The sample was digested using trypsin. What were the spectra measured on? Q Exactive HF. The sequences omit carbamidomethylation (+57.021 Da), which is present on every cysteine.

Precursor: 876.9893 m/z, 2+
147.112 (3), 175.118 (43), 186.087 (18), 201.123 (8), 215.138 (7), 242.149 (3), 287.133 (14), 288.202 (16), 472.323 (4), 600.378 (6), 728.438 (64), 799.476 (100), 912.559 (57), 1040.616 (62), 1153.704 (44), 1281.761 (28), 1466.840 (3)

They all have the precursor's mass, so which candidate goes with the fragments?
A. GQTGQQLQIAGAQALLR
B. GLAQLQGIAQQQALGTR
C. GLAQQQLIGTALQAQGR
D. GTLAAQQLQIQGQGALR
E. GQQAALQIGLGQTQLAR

Pick A, GQTGQQLQIAGAQALLR. Number of matched b and y ions: 13 for A, 2 for B, 2 for C, 2 for D and 2 for E.

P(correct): 0.99
Matched peaks: 799.476 = y8, 728.438 = y7, 1040.616 = y10, 912.559 = y9, 1153.704 = y11, 175.118 = y1, 1281.761 = y12, 186.087 = b2, 288.202 = y2, 287.133 = b3, 600.378 = y5, 472.323 = y4, 1466.840 = y14, 242.149 = int QL